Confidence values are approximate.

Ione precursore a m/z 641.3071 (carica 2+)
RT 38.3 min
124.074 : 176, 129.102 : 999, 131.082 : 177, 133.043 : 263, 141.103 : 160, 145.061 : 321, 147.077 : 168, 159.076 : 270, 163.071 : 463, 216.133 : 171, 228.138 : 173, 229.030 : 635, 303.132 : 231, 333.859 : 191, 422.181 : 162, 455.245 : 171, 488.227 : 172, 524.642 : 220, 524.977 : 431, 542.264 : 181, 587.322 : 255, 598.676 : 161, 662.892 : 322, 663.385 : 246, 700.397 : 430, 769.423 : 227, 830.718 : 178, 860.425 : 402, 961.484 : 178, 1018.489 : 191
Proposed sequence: KSSGLNLC(+57.02)TGTGS, 99%
Mods: carbamidomethylation on C8
Molecular formula: C50H88N16O21S
Calculated mass: 1280.6031 Da
Intensity explained: 37%
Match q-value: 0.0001
Protein: NAD kinase 2, mitochondrial (NADK2, Q4G0N4)
Location: 304-316
Measured neutral mass: 1280.600 Da
Labelled peaks: 133.04 imm(C(cam)) | 145.06 y2-H2O | 163.07 y2 | 216.13 b2 | 303.13 y4-H2O | 422.18 y5 | 587.32 b6 | 700.40 b7 | 860.43 b8 | 961.48 b9 | 1018.49 b10

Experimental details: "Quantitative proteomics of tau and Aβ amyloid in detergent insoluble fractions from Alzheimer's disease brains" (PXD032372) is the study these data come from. Species: Homo sapiens. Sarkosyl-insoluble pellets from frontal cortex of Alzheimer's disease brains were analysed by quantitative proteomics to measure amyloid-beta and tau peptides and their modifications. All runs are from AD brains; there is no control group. Sample conditions: material: frontal cortex; clinical group: Alzheimer's disease. The peptides come from proteins digested with Lys-N. Peptides were fragmented with HCD and the spectra were recorded on Orbitrap Eclipse.